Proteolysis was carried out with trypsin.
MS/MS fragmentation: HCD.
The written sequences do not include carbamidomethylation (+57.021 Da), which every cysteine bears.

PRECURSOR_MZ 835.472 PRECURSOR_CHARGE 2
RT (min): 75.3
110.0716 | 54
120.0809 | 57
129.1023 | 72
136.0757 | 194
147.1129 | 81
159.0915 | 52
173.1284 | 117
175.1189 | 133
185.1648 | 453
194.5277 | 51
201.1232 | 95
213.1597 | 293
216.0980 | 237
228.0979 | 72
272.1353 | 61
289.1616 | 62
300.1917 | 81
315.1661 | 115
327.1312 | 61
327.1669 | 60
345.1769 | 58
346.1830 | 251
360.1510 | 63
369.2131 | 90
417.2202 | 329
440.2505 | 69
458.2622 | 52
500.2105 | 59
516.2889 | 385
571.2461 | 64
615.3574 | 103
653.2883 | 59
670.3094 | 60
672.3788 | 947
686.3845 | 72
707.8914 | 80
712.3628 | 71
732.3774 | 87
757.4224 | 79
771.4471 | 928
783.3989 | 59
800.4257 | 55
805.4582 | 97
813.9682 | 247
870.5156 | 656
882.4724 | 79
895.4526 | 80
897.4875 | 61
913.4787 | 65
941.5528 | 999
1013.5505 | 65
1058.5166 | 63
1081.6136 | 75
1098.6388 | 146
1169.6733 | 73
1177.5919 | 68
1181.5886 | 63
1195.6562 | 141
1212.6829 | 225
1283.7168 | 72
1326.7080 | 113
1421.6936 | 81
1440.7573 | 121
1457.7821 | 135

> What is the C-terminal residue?
R, arginine.

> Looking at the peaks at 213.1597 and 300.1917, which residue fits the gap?
The gap amounts to 87.0320; the matching residue is serine (S) at residue mass 87.0320.

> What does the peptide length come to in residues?
A total of 18 residues.

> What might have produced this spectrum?
VISSANR(cit)AVVGVVAGGGR (very strong, 99%)

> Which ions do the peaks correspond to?
175.1189: y1
289.1616: y3
346.1830: y4
417.2202: y5
516.2889: y6
615.3574: y7
672.3788: y8
771.4471: y9
870.5156: y10
941.5528: y11
1098.6388: y12
1212.6829: y13
1283.7168: y14
1457.7821: y16
213.1597: b2
300.1917: b3
458.2622: b5
800.4257: b8
272.1353: y3-NH3
1081.6136: y12-NH3
1195.6562: y13-NH3
1440.7573: y16-NH3
369.2131: b4-H2O
440.2505: b5-H2O
712.3628: b7-NH3
783.3989: b8-NH3
882.4724: b9-NH3
185.1648: a2
173.1284: int. IS-CO
201.1232: int. IS
360.1510: int. SSAN

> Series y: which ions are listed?
y1, y3, y4, y5, y6, y7, y8, y9, y10, y11, y12, y13, y14 and y16.

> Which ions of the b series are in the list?
b2, b3, b5 and b8.

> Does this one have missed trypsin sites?
No site was missed.

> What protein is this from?
Large ribosomal subunit protein uL2 (RPL8, P62917), residues 157 to 174.